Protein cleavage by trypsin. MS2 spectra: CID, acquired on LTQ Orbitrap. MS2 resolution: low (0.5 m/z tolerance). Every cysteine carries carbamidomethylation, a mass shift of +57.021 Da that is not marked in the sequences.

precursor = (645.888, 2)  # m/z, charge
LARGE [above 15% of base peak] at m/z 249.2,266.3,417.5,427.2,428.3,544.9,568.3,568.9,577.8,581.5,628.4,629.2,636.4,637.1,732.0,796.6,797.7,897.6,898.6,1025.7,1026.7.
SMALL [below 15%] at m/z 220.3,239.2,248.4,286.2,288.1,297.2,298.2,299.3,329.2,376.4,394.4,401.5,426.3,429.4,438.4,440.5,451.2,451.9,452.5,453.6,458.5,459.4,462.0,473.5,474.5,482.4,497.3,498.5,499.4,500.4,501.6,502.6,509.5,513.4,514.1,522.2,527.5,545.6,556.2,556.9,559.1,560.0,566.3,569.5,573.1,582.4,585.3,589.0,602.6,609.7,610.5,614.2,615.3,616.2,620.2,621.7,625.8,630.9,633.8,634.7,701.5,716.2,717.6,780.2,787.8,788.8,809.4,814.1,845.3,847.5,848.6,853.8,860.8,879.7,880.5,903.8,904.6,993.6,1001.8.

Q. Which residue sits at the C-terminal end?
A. Arginine, R.

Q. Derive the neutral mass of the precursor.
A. Neutral mass = 2 × (m/z − 1.00728) = 1289.761 Da.

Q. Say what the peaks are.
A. 401.5 is y3 +IIR | 500.4 is y4 +V | 628.4 is y5 +Q | 796.6 is y7 +PA | 897.6 is y8 +T | 1025.7 is y9 +K | 266.3 is b2 +HQ | 482.4 is y4-H2O | 879.7 is y8-H2O | 249.2 is b2-NH3 | 637.1 is p-H2O(2+) | 629.2 is y5 M+1 | 797.7 is y7 M+1 | 898.6 is y8 M+1 | 1026.7 is y9 M+1

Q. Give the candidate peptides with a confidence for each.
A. HQKTPAQVIIR, almost certain

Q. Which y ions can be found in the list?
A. y3, y4, y5, y7, y8 and y9.